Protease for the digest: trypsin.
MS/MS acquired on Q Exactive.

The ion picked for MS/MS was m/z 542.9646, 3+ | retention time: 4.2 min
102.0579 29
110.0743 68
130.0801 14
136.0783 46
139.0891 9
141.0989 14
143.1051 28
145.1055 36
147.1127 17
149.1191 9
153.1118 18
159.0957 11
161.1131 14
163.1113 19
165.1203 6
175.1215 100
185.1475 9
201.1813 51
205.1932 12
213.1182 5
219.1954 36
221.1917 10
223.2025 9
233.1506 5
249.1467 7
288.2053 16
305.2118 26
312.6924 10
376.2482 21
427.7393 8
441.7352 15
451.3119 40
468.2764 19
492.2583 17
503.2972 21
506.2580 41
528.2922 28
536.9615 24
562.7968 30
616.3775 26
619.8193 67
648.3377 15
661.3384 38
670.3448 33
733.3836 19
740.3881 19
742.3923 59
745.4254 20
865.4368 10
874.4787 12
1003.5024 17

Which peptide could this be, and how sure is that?
1) (+304.21)-YREEELNTLR [99%]

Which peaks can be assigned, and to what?
y1 (175.1215), b7^2 (619.8193), Y immonium (136.0783), b5^2 (506.2580), b8-18^2 (661.3384), b8^2 (670.3448), b6^2 (562.7968), cleaved tag (305.2118), y5 (616.3775), precursor-18^3 (536.9615), y4 (503.2972), y6 (745.4254), b1 (468.2764), y8 (1003.5024), y2 (288.2053), b4^2 (441.7352), y7 (874.4787), b2^2 (312.6924), b4-17 (865.4368)

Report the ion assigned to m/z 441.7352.
m/z 441.7352 is assigned as b4^2, that is, the first 4 residues (YREE), charge 2+.

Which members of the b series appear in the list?
b1, b2, b4, b5, b6, b7 and b8.

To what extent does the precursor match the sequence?
The deviation from the calculated m/z of 542.9633 is +2.4 ppm.

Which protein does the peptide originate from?
Lipoxygenase (Lalb_Chr25g0280951, A0A6A4NB55, Lupinus albus), residues 199 to 208.